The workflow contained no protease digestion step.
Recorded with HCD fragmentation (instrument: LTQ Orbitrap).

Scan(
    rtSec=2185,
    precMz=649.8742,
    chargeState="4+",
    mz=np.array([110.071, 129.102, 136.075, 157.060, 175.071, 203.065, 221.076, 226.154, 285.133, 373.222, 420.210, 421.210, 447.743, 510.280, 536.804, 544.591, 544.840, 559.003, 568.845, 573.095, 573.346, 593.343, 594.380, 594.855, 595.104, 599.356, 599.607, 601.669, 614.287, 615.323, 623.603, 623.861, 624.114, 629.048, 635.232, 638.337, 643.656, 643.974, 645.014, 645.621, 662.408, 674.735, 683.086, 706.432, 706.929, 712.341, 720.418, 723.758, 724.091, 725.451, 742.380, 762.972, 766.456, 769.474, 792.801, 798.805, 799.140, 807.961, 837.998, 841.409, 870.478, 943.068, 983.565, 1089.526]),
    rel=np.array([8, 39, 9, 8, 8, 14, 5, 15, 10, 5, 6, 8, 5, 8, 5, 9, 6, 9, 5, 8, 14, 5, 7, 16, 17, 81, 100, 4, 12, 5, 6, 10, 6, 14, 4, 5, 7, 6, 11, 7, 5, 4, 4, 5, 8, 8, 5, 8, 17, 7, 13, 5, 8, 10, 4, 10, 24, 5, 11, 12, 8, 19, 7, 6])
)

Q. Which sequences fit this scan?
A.
1. SDPKFHPLHSKIIIIKKGHAKDS - 99%

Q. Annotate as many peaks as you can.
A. y2 = 221.08, y4 = 420.21, y6 = 614.29, y7 = 742.38, y8 = 870.48, y9 = 983.57, y14^2 = 769.47, y15^2 = 838.00, y15^3 = 559.00, y17^2 = 943.07, y17^3 = 629.05, y18^3 = 674.74, y19^3 = 723.76, y20^3 = 766.46, y21^3 = 798.81, y21^4 = 599.36, b2 = 203.07, b6 = 712.34, b21^3 = 792.80, a2 = 175.07, precursor-17^4 = 645.62, int PKF = 373.22, int PKFH = 510.28, int PKFHPL = 720.42, imm H = 110.07, y21^4+i = 599.61, y19^3+i = 724.09, y21^3+i = 799.14